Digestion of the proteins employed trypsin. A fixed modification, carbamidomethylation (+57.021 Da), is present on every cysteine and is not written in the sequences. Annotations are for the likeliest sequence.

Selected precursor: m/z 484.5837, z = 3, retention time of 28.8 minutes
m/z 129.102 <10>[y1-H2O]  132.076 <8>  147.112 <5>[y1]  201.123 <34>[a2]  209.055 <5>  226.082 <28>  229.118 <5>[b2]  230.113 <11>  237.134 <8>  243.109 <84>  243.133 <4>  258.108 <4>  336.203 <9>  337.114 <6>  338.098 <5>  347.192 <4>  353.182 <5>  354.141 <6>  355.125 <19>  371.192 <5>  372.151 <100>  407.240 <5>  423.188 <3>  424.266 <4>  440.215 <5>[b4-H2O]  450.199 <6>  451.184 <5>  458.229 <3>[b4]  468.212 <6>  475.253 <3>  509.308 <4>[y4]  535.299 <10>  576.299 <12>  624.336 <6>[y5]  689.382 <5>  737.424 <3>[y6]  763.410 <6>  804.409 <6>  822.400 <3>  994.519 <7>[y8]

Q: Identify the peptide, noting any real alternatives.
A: DITQEQIDSFKK
Posterior probability: 99%
Lower-ranked matches: none found

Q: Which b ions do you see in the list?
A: b2 and b4.

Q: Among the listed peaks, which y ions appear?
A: y1, y4, y5, y6 and y8.

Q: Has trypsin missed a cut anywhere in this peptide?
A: Missed cleavage count: 1; located after K11.

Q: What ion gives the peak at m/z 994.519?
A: The ion observed at m/z 994.519 is y8. It represents the last 8 residues (EQIDSFKK), charge 1+.